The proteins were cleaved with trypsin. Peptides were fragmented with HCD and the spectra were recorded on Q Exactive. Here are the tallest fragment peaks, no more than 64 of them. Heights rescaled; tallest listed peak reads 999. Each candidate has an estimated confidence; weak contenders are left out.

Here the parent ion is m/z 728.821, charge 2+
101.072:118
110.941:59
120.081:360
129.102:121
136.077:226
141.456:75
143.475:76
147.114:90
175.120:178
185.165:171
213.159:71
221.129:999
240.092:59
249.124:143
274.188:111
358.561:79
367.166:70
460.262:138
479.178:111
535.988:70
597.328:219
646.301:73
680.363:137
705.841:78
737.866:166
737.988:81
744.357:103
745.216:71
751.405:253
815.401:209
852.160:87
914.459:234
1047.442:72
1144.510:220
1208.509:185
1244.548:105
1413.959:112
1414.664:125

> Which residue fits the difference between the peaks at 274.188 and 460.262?
Observed difference: 186.074. Matching residue: tryptophan (W). Residue mass: 186.079.

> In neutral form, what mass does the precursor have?
1455.627 Da, where the mass equals 2 times (m/z − 1.00728).

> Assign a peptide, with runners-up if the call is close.
* TFDDYAM(ox)HWVR 99%

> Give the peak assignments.
* 175.120 = y1
* 274.188 = y2
* 460.262 = y3
* 597.328 = y4
* 744.357 = y5
* 815.401 = y6
* 1208.509 = y9
* 249.124 = b2
* 479.178 = b4
* 680.363 = y5-CH4SO
* 751.405 = y6-CH4SO
* 221.129 = a2
* 120.081 = Imm-F
* 136.077 = Imm-Y

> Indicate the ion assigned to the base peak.
It is a2 at m/z 221.129: the first 2 residues (TF), charge 1+, minus CO.

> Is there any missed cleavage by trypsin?
Zero.